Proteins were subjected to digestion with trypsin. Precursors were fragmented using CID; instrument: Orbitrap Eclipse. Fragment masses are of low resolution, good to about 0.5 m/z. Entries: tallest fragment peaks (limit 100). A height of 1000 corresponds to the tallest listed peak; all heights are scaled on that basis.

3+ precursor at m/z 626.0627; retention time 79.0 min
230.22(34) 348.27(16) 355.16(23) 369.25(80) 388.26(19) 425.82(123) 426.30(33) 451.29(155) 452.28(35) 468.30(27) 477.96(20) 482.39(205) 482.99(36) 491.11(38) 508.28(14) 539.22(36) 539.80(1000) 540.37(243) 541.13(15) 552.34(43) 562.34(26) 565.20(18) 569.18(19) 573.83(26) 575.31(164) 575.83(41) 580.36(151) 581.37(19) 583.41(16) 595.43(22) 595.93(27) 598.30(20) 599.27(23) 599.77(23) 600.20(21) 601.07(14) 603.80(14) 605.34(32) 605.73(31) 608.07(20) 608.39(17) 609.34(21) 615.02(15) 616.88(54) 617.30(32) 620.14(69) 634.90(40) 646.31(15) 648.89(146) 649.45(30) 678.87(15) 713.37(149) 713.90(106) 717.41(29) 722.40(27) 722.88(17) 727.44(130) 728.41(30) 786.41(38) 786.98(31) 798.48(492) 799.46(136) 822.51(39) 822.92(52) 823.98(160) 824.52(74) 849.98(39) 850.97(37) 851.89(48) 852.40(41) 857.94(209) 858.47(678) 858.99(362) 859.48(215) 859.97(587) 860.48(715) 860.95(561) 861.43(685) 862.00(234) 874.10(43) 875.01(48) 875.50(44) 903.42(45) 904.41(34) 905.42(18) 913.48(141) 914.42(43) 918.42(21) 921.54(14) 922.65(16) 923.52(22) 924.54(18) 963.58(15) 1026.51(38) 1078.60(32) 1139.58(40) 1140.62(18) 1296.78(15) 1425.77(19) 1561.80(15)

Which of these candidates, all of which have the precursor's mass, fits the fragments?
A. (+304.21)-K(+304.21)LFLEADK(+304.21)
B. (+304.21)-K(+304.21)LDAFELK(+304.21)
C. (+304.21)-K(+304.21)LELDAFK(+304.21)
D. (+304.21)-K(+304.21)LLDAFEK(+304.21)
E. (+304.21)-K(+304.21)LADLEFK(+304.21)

Answer: D ((+304.21)-K(+304.21)LLDAFEK(+304.21)). Matched b and y ion counts: 9 for A, 9 for B, 9 for C, 19 for D and 13 for E.

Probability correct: 0.99
Fragment annotation: 451.29 -> y1 | 580.36 -> y2 | 727.44 -> y3 | 798.48 -> y4 | 913.48 -> y5 | 1026.51 -> y6 | 1139.58 -> y7 | 369.25 -> b1 2+ | 425.82 -> b2 2+ | 482.39 -> b3 2+ | 1078.60 -> b4 | 539.80 -> b4 2+ | 575.31 -> b5 2+ | 1296.78 -> b6 | 648.89 -> b6 2+ | 713.37 -> b7 2+ | 562.34 -> y2-H2O | 822.51 -> a2 | 452.28 -> y1 iso1 | 581.37 -> y2 iso1 | 728.41 -> y3 iso1 | 799.46 -> y4 iso1 | 914.42 -> y5 iso1 | 1140.62 -> y7 iso1